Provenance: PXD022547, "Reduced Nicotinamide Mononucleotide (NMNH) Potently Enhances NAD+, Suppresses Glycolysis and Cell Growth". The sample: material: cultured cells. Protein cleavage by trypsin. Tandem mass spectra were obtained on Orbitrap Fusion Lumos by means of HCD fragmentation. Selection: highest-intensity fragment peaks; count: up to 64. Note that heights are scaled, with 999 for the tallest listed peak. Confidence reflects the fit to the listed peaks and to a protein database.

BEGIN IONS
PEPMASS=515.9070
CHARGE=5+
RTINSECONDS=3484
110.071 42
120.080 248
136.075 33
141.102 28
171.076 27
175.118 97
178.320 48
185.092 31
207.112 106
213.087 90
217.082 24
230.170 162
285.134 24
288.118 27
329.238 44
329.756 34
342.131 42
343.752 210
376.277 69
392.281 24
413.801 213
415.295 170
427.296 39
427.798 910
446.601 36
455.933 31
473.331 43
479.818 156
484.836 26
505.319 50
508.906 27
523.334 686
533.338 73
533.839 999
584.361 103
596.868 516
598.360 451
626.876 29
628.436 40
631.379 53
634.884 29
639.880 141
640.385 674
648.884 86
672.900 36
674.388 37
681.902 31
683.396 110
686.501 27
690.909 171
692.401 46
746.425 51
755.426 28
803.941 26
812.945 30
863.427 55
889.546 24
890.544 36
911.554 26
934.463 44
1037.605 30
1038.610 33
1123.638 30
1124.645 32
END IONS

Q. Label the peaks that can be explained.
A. imm F (120.080) | y1 (175.118) | int PD-CO (185.092) | int PD (213.087) | int SE (217.082) | cleaved tag (230.170) | int SEA (288.118) | b1 (329.238) | int PDE (342.131) | b2++ (343.752) | b3++ (392.281) | y5++ (415.295) | b4++ (427.798) | y6++ (479.818) | y7++ (523.334) | b6++ (533.839) | y8++ (596.868) | b7++ (598.360) | y3-NH3 (628.436) | y9-H2O++ (631.379) | b8-H2O++ (639.880) | y9++ (640.385) | b8++ (648.884) | y10-H2O++ (681.902) | b9-H2O++ (683.396) | b2 (686.501) | y10++ (690.909) | b9++ (692.401) | y11-H2O++ (746.425) | y11++ (755.426) | y12-H2O++ (803.941) | y12++ (812.945)

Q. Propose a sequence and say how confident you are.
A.
* [TMT6plex]-VK[TMT6plex]PAPDETSFSEALLK[TMT6plex]R (secure)

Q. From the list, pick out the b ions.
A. b1, b2, b3, b4, b6, b7, b8 and b9.

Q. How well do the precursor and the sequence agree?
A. theoretical_mz=515.9071; error=-0.1 ppm.

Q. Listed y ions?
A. y1, y5, y6, y7, y8, y9, y10, y11 and y12.

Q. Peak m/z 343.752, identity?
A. The signal at m/z 343.752 is annotated b2++: the first 2 residues (VK), charge 2+.